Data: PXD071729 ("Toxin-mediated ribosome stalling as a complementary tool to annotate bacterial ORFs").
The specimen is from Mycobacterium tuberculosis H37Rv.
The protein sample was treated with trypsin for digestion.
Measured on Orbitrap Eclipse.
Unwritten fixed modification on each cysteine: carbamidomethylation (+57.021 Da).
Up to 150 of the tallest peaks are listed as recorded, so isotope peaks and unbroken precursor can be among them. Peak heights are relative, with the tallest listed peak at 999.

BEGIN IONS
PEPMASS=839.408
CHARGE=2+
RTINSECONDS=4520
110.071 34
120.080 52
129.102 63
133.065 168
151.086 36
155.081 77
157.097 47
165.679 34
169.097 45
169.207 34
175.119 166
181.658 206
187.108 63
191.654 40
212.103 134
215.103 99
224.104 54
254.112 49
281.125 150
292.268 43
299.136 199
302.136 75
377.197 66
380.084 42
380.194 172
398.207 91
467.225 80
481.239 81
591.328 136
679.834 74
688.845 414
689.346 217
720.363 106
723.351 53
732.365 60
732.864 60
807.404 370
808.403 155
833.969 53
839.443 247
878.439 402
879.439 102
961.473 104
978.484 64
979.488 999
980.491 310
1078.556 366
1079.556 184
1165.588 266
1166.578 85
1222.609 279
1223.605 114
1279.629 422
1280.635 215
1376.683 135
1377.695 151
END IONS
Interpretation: VDSPGGSVTASETIW(+15.99)R (confidence 90%)
Modifications: oxidation on W15
Chemical formula: C71H112N20O27
Calculated mass: 1676.8006 Da
Bonds covered: 13 of 15
Protein match: Possible protease IV SppA (Endopeptidase IV) (Signal peptide peptidase) (sppA, P95072)
Protein positions: 383-398
Organism: Mycobacterium tuberculosis
Peak assignments:
  155.081 PG internal
  175.119 y(1)
  187.108 a(2)
  212.103 PGG internal
  215.103 b(2)
  299.136 SPGG internal
  302.136 b(3)
  377.197 y(2)
  398.207 PGGSV internal
  481.239 y(8)-H2O^2
  591.328 y(4)
  679.834 y(13)-H2O^2
  688.845 y(13)^2
  689.346 y(13)^2 isotope
  720.363 y(5)
  723.351 y(14)-H2O^2
  732.365 y(14)^2
  732.864 y(14)^2 isotope
  807.404 y(6)
  808.403 y(6) isotope
  878.439 y(7)
  879.439 y(7) isotope
  961.473 y(8)-H2O
  979.488 y(8)
  980.491 y(8) isotope
  1078.556 y(9)
  1079.556 y(9) isotope
  1165.588 y(10)
  1222.609 y(11)
  1223.605 y(11) isotope
  1279.629 y(12)
  1280.635 y(12) isotope
  1376.683 y(13)
  1377.695 y(13) isotope